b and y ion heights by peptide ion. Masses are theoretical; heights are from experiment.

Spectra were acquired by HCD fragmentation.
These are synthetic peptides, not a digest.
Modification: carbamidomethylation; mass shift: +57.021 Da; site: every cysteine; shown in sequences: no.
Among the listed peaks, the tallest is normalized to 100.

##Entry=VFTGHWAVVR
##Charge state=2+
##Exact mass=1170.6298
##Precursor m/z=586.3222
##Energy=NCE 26
175.119 [18] y1+
247.144 [32] b2+
274.187 [8] y2+
348.192 [6] b3+
373.256 [7] y3+
384.219 [21] y6++
405.213 [2] b4+
412.730 [21] y7++
444.293 [24] y4+
463.254 [100] y8++
536.788 [62] y9++
542.272 [12] b5+
630.372 [42] y5+
728.352 [5] b6+
767.431 [16] y6+
799.389 [5] b7+
824.453 [35] y7+
898.457 [8] b8+
925.500 [72] y8+
997.525 [8] b9+
1072.569 [5] y9+
//

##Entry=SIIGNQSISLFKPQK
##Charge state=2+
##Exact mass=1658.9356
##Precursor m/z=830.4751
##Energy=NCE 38
147.113 [6] y1+
201.123 [58] b2+
275.171 [11] y2+
314.207 [8] b3+
371.229 [3] b4+
372.224 [100] y3+
485.272 [4] b5+
500.319 [29] y4+
613.330 [5] b6+
647.388 [13] y5+
700.362 [3] b7+
760.472 [6] y6+
847.504 [30] y7+
960.588 [10] y8+
1047.620 [14] y9+
1175.678 [1] y10+
1289.721 [2] y11+
1346.743 [8] y12+
1459.827 [1] y13+
//

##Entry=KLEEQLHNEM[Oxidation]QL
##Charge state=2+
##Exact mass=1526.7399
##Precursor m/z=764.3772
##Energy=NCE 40
132.102 [28] y1+
242.186 [56] b2+
260.160 [34] y2+
371.229 [39] b3+
407.196 [26] y3+
439.740 [62] b7++
496.762 [100] b8++
536.238 [5] y4+
561.283 [84] b9++
628.330 [21] b5+
634.801 [20] b10++
650.281 [5] y5+
741.414 [57] b6+
787.340 [22] y6+
878.473 [51] b7+
900.424 [4] y7+
992.516 [14] b8+
1121.559 [14] b9+
1268.594 [4] b10+
//

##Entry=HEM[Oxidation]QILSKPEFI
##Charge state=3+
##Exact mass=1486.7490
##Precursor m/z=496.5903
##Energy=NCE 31
132.102 [26] y1+
207.576 [3] b3++
267.109 [14] b2+
271.605 [16] b4++
279.170 [14] y2+
328.147 [4] b5++
408.213 [2] y3+
414.144 [18] b3+
505.266 [61] y4+
540.779 [1] b9++
542.203 [100] b4+
605.300 [6] b10++
633.361 [12] y5+
655.287 [48] b5+
678.834 [2] b11++
720.393 [46] y6+
768.371 [21] b6+
833.477 [37] y7+
855.403 [8] b7+
946.561 [2] y8+
983.498 [2] b8+
//

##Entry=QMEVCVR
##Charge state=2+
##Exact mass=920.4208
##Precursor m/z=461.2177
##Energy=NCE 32
175.119 [27] y1+
260.106 [8] b2+
267.147 [2] y4++
274.187 [17] y2+
331.668 [1] y5++
389.149 [4] b3+
397.188 [1] y6++
434.218 [88] y3+
488.217 [1] b4+
533.286 [61] y4+
662.329 [100] y5+
747.316 [1] b6+
793.370 [16] y6+
//

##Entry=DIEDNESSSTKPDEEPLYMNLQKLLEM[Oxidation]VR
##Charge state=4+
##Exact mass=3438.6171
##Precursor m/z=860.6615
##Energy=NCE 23
175.119 [1] y1+
229.118 [79] b2+
358.161 [24] b3+
421.223 [1] y3+
473.188 [9] b4+
550.265 [2] y4+
573.339 [1] y9++
587.231 [6] b5+
588.656 [15] y14+++
630.361 [1] y10++
663.349 [3] y5+
695.881 [3] y11++
716.273 [12] b6+
745.378 [17] y18+++
776.433 [2] y6+
777.413 [6] y12++
788.076 [6] y19+++
803.305 [3] b7+
821.759 [3] y20+++
833.955 [2] y13++
838.842 [3] b15++
850.770 [10] y21+++
879.780 [15] y22+++
882.481 [26] y14++
908.791 [36] y23+++
947.002 [4] y15++
951.805 [11] y24+++
989.819 [13] y25+++
1011.524 [3] y16++
1028.162 [44] y26+++
1071.176 [100] y27+++
1117.563 [14] y18++
1206.512 [2] b11+
//